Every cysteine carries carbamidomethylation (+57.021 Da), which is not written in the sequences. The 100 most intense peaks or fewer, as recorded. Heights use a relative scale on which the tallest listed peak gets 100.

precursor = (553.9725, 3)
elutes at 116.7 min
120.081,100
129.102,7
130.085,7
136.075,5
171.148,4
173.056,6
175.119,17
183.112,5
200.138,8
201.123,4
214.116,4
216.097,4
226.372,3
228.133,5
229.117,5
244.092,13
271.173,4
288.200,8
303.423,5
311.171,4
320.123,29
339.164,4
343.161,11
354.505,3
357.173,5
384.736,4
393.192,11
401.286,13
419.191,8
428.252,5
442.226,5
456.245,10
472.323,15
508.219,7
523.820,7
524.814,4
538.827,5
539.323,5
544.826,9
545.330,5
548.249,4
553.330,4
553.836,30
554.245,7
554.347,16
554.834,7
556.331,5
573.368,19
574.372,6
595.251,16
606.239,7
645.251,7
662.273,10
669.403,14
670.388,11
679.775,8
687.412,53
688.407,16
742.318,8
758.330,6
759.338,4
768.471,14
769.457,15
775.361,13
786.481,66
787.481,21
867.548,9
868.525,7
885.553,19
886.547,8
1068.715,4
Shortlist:
#1 DGFVENIVVNTALIR | confident
Modified residues: none
Formula: C74H122N20O23
Error: -2.1 ppm
Bonds covered: 12 of 14
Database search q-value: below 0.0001
Source protein: Stage V sporulation protein AF (BATR1942_09970, A0ABM5LYJ0)
Protein positions: 148-162
Taxon: Bacillus atrophaeus
Measured neutral mass: 1658.896 Da
Peaks accounted for: 120.081 -> imm(F); 173.056 -> b2; 175.119 -> y1; 200.138 -> int NI-28; 201.123 -> int VE-28; 214.116 -> int VN; 216.097 -> int NT; 228.133 -> int NI; 229.117 -> int VE; 244.092 -> int EN; 271.173 -> y2-17; 288.200 -> y2; 320.123 -> b3; 339.164 -> int ENI-18; 343.161 -> int VEN; 357.173 -> int ENI; 384.736 -> y7-18^2; 401.286 -> y3; 419.191 -> b4; 456.245 -> int VENI; 472.323 -> y4; 573.368 -> y5; 574.372 -> y5 M+1; 645.251 -> b6-17; 662.273 -> b6; 669.403 -> y6-18; 670.388 -> y6-17; 687.412 -> y6; 758.330 -> b7-17; 759.338 -> b7-17 M+1; 768.471 -> y7-18; 769.457 -> y7-17; 775.361 -> b7; 786.481 -> y7; 787.481 -> y7 M+1; 867.548 -> y8-18; 868.525 -> y8-17; 885.553 -> y8

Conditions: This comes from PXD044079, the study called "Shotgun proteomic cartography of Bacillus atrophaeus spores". The sample was obtained from Bacillus atrophaeus ATCC 9372. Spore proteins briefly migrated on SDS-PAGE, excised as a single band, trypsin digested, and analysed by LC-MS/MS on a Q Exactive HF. Proteolytic enzyme: trypsin. The instrument used was Q Exactive HF.